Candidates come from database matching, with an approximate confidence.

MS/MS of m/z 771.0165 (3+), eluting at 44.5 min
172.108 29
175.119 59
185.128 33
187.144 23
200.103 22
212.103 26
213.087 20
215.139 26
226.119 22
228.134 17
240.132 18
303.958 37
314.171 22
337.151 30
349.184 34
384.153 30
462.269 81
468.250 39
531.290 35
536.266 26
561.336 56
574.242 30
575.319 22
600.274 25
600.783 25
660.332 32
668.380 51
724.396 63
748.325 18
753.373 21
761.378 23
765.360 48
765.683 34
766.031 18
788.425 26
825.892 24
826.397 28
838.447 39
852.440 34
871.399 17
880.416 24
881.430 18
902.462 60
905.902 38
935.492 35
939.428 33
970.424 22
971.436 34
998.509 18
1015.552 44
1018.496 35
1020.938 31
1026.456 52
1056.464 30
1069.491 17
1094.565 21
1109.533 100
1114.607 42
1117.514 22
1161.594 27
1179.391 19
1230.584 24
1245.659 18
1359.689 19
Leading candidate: QAATEC[Carbamidomethyl]MC[Carbamidomethyl]NMVLNKEVQER
Reliability: almost certain, 99%
Modifications: carbamidomethylation on C6 and carbamidomethylation on C8; Formula: C91H155N29O33S4; Bond coverage: 14 of 18; Protein: Protein unc-45 homolog B (Unc45b, Q8CGY6); Position in protein: 779-797; Protein's organism: Mus musculus; Measured neutral mass: 2310.028 Da
Ion assignments: 175.12 [y1]; 531.29 [y4]; 660.33 [y5]; 788.43 [y6]; 902.46 [y7]; 1015.55 [y8]; 1114.61 [y9]; 1245.66 [y10]; 1359.69 [y11]; 825.89 [y13²⁺]; 905.90 [y14²⁺]; 970.42 [y15²⁺]; 1020.94 [y16²⁺]; 1056.46 [y17²⁺]; 200.10 [b2]; 998.51 [y8-NH3]; 1179.39 [b10-H2O]; 172.11 [a2]; 826.40 [y13²⁺ M+1]

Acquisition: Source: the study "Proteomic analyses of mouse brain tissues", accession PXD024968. Derived from Mus musculus. enzyme=trypsin. Fragmentation: HCD; instrument: Q Exactive HF.